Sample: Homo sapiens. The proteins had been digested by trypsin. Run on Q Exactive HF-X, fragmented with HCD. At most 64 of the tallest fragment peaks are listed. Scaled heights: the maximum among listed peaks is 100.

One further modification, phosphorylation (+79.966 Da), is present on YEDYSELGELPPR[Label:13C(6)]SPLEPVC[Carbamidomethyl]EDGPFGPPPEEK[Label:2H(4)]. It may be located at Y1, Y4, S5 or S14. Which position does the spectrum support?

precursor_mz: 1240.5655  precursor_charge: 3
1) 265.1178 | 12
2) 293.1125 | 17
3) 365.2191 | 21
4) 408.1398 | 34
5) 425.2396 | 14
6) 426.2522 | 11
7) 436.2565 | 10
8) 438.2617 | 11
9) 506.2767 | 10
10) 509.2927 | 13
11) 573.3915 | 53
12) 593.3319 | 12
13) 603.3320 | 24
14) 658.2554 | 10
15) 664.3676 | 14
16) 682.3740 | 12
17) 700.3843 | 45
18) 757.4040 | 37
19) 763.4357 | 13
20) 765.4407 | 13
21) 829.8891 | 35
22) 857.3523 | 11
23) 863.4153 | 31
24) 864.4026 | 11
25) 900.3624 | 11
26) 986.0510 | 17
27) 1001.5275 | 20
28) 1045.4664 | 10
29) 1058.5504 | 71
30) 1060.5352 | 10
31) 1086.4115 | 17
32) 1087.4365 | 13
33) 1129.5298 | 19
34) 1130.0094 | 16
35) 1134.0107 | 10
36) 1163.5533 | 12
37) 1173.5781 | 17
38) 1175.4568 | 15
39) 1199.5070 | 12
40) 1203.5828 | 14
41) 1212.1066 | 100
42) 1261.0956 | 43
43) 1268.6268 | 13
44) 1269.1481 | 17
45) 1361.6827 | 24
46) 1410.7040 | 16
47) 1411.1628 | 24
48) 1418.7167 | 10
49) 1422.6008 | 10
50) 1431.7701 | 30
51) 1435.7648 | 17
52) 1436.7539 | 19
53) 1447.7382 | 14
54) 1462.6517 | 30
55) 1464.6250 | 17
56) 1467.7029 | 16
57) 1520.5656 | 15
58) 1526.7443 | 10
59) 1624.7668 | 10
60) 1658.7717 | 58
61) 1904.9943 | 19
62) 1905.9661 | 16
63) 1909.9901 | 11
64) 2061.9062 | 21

Ion evidence (b7 at 900.3624, b10 at 1199.5070 and y22(2+) at 1261.0956) fits S14, not S5. S14 accounts for b7 at 900.3624, b10 at 1199.5070 and y22(2+) at 1261.0956, which Y4 cannot do. A fit to b2 at 293.1125, b3 at 408.1398 and y22(2+) at 1261.0956 is obtained with S14 and not with Y1. The modification is located at S14, i.e. YEDYSELGELPPR[Label:13C(6)]S[Phospho]PLEPVC[Carbamidomethyl]EDGPFGPPPEEK[Label:2H(4)].

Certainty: high, 99%
Fragment matches:
a2	265.12
b2	293.11
b3	408.14
y4	506.28
y5	603.33
internal-PVC[Carbamidomethyl]EDG	658.26
y6-H2O	682.37
y6	700.38
y7	757.40
y15(2+)	829.89
b7	900.36
y9	1001.53
y10	1058.55
b19(2+)	1129.53
y11	1173.58
b10	1199.51
y22-H3PO4(2+)	1212.11
y22(2+)	1261.10
y25-H3PO4(2+)	1361.68
y13	1462.65
b14-H3PO4	1624.77
y15	1658.77
b17	2061.91